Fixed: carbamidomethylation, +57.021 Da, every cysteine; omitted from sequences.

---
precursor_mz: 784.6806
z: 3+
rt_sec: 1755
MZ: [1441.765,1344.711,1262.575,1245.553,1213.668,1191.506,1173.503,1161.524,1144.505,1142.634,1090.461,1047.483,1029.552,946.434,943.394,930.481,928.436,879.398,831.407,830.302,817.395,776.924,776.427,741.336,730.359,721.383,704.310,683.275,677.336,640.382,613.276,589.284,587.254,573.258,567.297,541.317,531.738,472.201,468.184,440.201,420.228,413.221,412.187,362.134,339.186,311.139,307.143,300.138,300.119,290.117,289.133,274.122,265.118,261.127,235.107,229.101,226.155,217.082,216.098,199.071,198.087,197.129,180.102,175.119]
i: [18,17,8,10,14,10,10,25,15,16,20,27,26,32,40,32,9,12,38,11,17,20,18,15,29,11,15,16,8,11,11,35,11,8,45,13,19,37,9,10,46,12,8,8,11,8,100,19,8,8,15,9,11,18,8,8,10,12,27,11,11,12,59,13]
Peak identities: 197.13 b(2)-CH4SO | 198.09 internal NT-H2O | 199.07 internal TD-H2O | 216.10 internal NT | 217.08 internal TD | 261.13 b(2) | 265.12 internal TY | 274.12 internal LC | 289.13 y(2)-H2O | 290.12 y(2)-NH3 | 307.14 y(2) | 311.14 internal YF | 412.19 internal TYF | 420.23 y(3) | 468.18 internal HQSD | 472.20 b(8) 2+ | 567.30 y(4) | 587.25 b(10)-H2O 2+ | 613.28 b(5) | 677.34 b(6)-CH4SO | 730.36 y(5) | 741.34 b(6) | 831.41 y(6) | 879.40 b(8)-CH4SO | 943.39 b(8) | 946.43 y(7) | 1047.48 y(8) | 1090.46 b(9) | 1144.51 y(9)-NH3 | 1161.52 y(9) | 1173.50 b(10)-H2O | 1191.51 b(10) | 1245.55 y(10)-NH3 | 1262.58 y(10)
Best match: IM[Oxidation]NTHQSDFTNTDTYFLCK
Certainty: very strong
Molecular formula: C101H150N26O35S2
Error: +0.1 ppm
Bonds covered: 13 of 18
Species: Aliivibrio salmonicida

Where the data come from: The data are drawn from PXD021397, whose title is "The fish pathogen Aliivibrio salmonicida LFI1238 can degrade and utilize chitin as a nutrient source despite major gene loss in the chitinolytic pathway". The sample originates from Aliivibrio salmonicida LFI1238. Cultures in minimal medium with 1% beta-chitin harvested at mid-exponential phase; supernatant, pellet and chitin-bound fractions; BugBuster lysis, TCA precipitation, short SDS-gel cleanup, in-gel trypsin digestion, C18 ZipTip; label-free LC-MS/MS on Q Exactive. Sample details: strain: LFI1238; medium: minimal medium with 1% beta-chitin as sole carbon source; time: mid-exponential phase. The peptides come from proteins digested with trypsin. These are HCD spectra acquired on Q Exactive.